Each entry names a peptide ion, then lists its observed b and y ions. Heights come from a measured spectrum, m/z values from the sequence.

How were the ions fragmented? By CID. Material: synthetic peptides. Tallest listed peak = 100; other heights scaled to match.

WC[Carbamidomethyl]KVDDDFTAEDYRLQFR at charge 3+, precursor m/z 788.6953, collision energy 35
322.1874	1	y2+
347.1172	9	b2+
441.7509	25	y6++
450.2459	1	y3+
460.1844	2	b7++
475.2122	3	b3+
499.2643	7	y7++
563.3300	4	y4+
563.7856	2	y8++
574.2806	9	b4+
584.2424	2	b9++
599.3042	4	y9++
619.7610	3	b10++
649.8280	5	y10++
684.2823	3	b11++
689.3076	9	b5+
719.4311	5	y5+
723.3622	33	y11++
741.7957	5	b12++
780.8757	27	y12++
804.3345	5	b6+
823.3274	3	b13++
838.3892	14	y13++
882.4944	7	y6+
895.9026	60	y14++
901.3779	2	b14++
919.3615	5	b7+
945.4368	100	y15++
957.9200	3	b15++
997.5214	6	y7+
1009.4843	97	y16++
1021.9493	3	b16++
1066.4298	2	b8+
1089.4996	11	y17++
1095.4835	6	b17++
1126.5640	1	y8+
1482.5842	4	b12+

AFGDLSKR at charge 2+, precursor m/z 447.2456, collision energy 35
175.1190	5	y1+
219.1128	17	b2+
276.1343	3	b3+
303.2139	3	y2+
309.6821	3	y5++
338.1928	51	y6++
390.2459	15	y3+
391.1612	13	b4+
411.7271	53	y7++
503.3300	23	y4+
504.2453	8	b5+
618.3569	10	y5+
675.3784	100	y6+
719.3723	2	b7+
822.4468	2	y7+

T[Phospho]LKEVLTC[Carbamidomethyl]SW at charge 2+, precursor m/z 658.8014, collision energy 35
205.0972	11	y1+
292.1292	13	y2+
295.1053	7	b2+
423.2003	5	b3+
452.1598	37	y3+
511.7524	3	y8++
513.2405	2	b8++
552.2429	11	b4+
553.2075	100	y4+
556.7565	11	b9++
568.2944	3	y9++
651.3113	12	b5+
666.2916	58	y5+
764.3954	43	b6+
765.3600	23	y6+
865.4431	29	b7+
894.4026	28	y7+
1022.4976	17	y8+
1025.4738	11	b8+
1112.5057	19	b9+

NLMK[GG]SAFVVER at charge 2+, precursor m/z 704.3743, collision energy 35
228.1343	5	b2+
304.1616	13	y2+
359.1747	16	b3+
403.2299	29	y3+
404.2216	4	y7++
502.2984	26	y4+
503.2629	4	b8++
525.2905	14	y8++
590.8108	81	y9++
601.3126	17	b4+
647.3528	42	y10++
649.3668	30	y5+
688.3447	6	b5+
720.4039	26	y6+
759.3818	7	b6+
807.4359	100	y7+
906.4502	8	b7+
1005.5186	14	b8+
1049.5739	43	y8+
1104.5870	11	b9+
1180.6143	17	y9+
1233.6296	6	b10+

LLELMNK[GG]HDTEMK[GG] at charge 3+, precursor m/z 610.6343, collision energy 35
227.1754	16	b2+
261.1557	14	y1+
356.2180	7	b3+
392.1962	8	y2+
437.6898	1	y6++
469.3021	4	b4+
478.7653	1	b7++
521.2388	1	y3+
547.2948	2	b8++
558.7587	3	y7++
600.3425	2	b5+
622.2865	2	y4+
655.3321	2	b10++
681.3005	15	y9++
714.3855	1	b6+
719.8534	6	b11++
737.8425	44	y10++
785.3736	13	b12++
802.3638	100	y11++
858.9058	26	y12++
874.3723	1	y6+

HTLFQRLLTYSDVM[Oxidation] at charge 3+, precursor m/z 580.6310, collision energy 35
166.0532	1	y1+
265.1216	1	y2+
448.7587	2	b7++
467.1806	2	y4+
505.3007	5	b8++
555.8246	4	b9++
637.3562	8	b10++
680.8723	4	b11++
731.2916	1	y6+
738.3857	21	b12++
787.9199	100	b13++

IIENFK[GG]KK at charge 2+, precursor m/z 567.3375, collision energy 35
227.1754	20	b2+
275.2078	4	y2+
332.7107	2	y4++
356.2180	6	b3+
389.7321	18	y5++
454.2534	66	y6++
470.2609	3	b4+
510.7955	88	y7++
517.3456	20	y3+
617.3293	4	b5+
664.4141	19	y4+
778.4570	48	y5+
859.4672	7	b6+
907.4996	100	y6+
987.5622	6	b7+
1020.5837	6	y7+

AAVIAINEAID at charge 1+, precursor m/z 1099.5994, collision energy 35
355.2340	1	b4+
426.2711	4	b5+
539.3552	7	b6+
653.3981	3	b7+
674.3356	2	y6+
745.3727	3	y7+
782.4407	20	b8+
853.4778	87	b9+
858.4567	3	y8+
966.5618	100	b10+
1028.5623	13	y10+